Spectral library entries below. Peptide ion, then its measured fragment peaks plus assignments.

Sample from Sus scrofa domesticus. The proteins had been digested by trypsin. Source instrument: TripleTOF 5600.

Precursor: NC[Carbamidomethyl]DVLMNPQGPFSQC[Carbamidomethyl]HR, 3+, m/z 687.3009
102.046,12 136.077,12 147.111,12 175.123,12
210.103,12 211.008,12 213.159,12(int(VL)) 227.091,12
242.153,12 243.133,12 275.085,30(b(2)) 276.073,18
283.137,12 329.126,18 359.168,12 360.195,12
390.104,40(b(3)) 397.200,18 401.207,12 431.079,12
432.082,18 489.175,30(b(4)) 494.723,12(y(8) 2+) 607.288,18(y(10) 2+)
610.315,18 630.333,30 653.268,21 670.840,18
730.326,16 733.295,20(b(6)) 744.360,29 786.369,42(y(13) 2+)
835.906,18(y(14) 2+) 858.464,20 893.425,36(y(15) 2+) 930.514,18
931.365,18 931.429,31(y(7)) 932.476,12 967.480,18
988.443,100(y(8)) 989.476,18 1030.537,18 1043.527,12
1046.555,12 1087.505,12 1097.525,12 1099.482,12(y(9)-NH3)
1116.504,30(y(9)) 1117.493,12 1127.487,18 1213.546,66(y(10))
1327.600,12(y(11)) 1451.722,6 1451.797,6 1458.635,29(y(12))
1458.684,12 1469.617,7 1494.605,6
Certainty: 99%

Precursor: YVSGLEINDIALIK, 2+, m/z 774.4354
129.102,6(y(1)-H2O) 136.076,12(Y immonium) 159.093,16 180.102,6
187.109,6(int(VS)) 226.151,6 235.146,37(a(2)) 244.102,6
244.135,6 258.145,6(int(SGL)) 260.200,9(y(2)) 263.140,9(b(2))
300.149,6 305.180,12 343.160,19(int(IND)) 369.178,6
414.203,9(int(NDIA)) 421.246,6 444.318,22(y(4)) 492.264,6
510.262,9 557.397,12(y(5)) 636.852,16 644.364,12
656.315,9 674.367,6 729.318,16 734.366,9
761.386,9 786.483,22(y(7)) 835.430,12 854.424,9
862.445,16 863.419,17 898.475,9 899.545,12(y(8))
963.522,9 1011.553,9(y(9)-NH3) 1020.521,14 1028.612,47(y(9))
1029.633,9 1039.550,9 1048.533,12 1049.517,19
1050.539,9 1092.609,6 1140.621,6 1144.563,7
1175.617,6(b(11)) 1198.692,28(y(11)) 1225.637,6 1255.645,6
1271.680,6 1272.690,25 1285.743,100(y(12)) 1286.696,12
1286.767,6 1467.815,3
Certainty: 99%

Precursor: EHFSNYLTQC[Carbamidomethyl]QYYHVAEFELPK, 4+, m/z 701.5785
110.071,10(H immonium) 120.081,8(F immonium) 129.102,7(y(1)-H2O) 136.075,25(Y immonium)
209.134,6 230.110,9 243.141,6 244.165,52(y(2))
249.099,16(b(2)-H2O) 249.125,8 250.086,6 267.106,16(b(2))
289.097,15(int(QC[Carbamidomethyl])) 301.132,6(int(YH)) 326.243,7 349.151,7(int(FSN))
367.153,8 375.666,9 414.176,26(b(3)) 437.204,8(b(7)-H2O 2+)
518.190,7 570.230,6 579.233,8 590.279,8
597.239,33(b(5)-H2O) 598.228,9(b(5)-NH3) 615.247,39(b(5)) 625.279,8
630.294,7 633.357,9(y(5)) 683.315,8 704.359,7
750.317,12(a(6)) 752.284,10 760.303,45(b(6)-H2O) 761.297,7(b(6)-NH3)
762.409,11(y(6)) 778.317,100(b(6)) 817.084,7 826.371,10
833.434,20(y(7)) 849.450,9 850.435,11 851.359,8
863.314,9 863.403,7(a(7)) 891.400,24(b(7)) 897.420,9(y(14)-H2O 2+)
897.911,20(y(14)-NH3 2+) 932.510,14(y(8)) 933.494,7 963.526,7
974.440,7(b(8)-H2O) 981.379,7 1069.563,16(y(9)) 1076.611,7
1080.466,7 1102.466,7 1233.636,8 1280.568,7(b(20) 2+)
1395.686,9(y(11)) 1683.795,28(y(13)) 1811.854,9(y(14)) 1912.893,37(y(15))
Certainty: 99%

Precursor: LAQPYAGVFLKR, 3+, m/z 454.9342
136.074,9(Y immonium) 157.140,18 175.121,9(y(1)) 185.131,12(b(2))
191.072,6 200.111,6 209.094,12 233.127,18
261.120,15 292.126,6 313.188,12(b(3)) 360.235,12(y(6) 2+)
387.562,6 416.296,15(y(3)) 432.216,6 525.809,100(y(9) 2+)
526.303,29 563.373,23(y(4)) 581.330,15(y(10)-NH3 2+) 581.817,12
589.847,17(y(10) 2+) 598.322,9 625.252,6 625.348,12(y(11) 2+)
635.330,3 641.394,3 649.334,3 657.290,3
662.426,8(y(5)) 665.323,3 666.350,3 670.275,3
670.326,3 679.352,6 680.336,3 683.368,6
709.866,6 719.457,40(y(6)) 719.521,3 790.491,63(y(7))
953.550,38(y(8)) 969.537,3 1040.533,3 1050.614,35(y(9))
1160.639,34 1161.595,3 1161.670,3
Certainty: 99%